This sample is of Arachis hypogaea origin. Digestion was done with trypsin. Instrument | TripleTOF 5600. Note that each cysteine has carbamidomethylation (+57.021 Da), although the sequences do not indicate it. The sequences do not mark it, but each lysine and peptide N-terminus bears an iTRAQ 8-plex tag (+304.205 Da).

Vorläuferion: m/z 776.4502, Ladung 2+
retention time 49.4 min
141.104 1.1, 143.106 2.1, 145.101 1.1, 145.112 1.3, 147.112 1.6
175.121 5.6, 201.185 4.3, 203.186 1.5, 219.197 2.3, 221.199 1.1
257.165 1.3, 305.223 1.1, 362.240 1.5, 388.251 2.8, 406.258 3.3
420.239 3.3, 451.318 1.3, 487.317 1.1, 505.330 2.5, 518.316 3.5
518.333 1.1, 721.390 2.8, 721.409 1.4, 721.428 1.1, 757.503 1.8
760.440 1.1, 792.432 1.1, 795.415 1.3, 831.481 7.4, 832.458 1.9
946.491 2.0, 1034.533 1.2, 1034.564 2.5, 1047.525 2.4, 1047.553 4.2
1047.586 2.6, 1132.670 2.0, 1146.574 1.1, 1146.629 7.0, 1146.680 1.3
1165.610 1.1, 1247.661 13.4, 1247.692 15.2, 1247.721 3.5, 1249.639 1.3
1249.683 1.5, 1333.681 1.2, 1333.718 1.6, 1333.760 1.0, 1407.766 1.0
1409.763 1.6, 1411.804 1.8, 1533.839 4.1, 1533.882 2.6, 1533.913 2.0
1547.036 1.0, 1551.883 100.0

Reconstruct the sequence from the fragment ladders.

Precursor: m/z 776.4502; charge: 2+; neutral mass: 1550.886 Da.

We read the y series from the C-terminus, starting from water plus a proton (19.018):
y1 175.121: +156.103 = R
y(n) 518.316: +343.195 = a gap of unknown composition
y(n) 760.440: +242.124 = a gap that may be E + L/I (this step gives no order)
y(n) 831.481: +71.041 = A
y(n) 946.491: +115.010 = D
y(n) 1047.553: +101.062 = T
y(n) 1146.629: +99.076 = V
Gap between the last y ion and the whole peptide (MH+): 405.26 = T with the terminal +304.21

b series (read from the N-terminus; start 1.007, a proton):
b1 406.258: +405.251 = T with the terminal +304.21
b2 505.330: +99.072 = V
b4 721.409: +216.079 = a gap that may be D + T, or E + S (this step gives no order)
b5 792.432: +71.023 = A
b7 1034.564: +242.132 = a gap that may be E + L/I (this step gives no order)
b8 1165.610: +131.046 = M
Taking water and the last b ion from MH+ leaves 368.27 = a gap of unknown composition

b 1165.610 plus y 175.121 differs from the neutral mass plus two protons by 212.17 = a gap that may be L/I + V (this step gives no order)

Partial sequence: TVTDA[242.132 Da]M[212.17 Da]R.

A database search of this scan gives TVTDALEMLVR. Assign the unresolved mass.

242.132 Da is LE, whose residues add up to 242.127.
212.17 Da is LV, whose residues add up to 212.152.
Calculated mass 1550.864 Da; observed 1550.886 Da.

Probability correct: 90%
Matched peaks:
y1	175.121
y2-NH3	257.165
b1	406.258
b2-H2O	487.317
b2	505.330
y4	518.316
b4	721.409
y6	760.440
b5	792.432
y7	831.481
y8	946.491
b7	1034.564
y9	1047.553
y10	1146.629
b8	1165.610
p	1551.883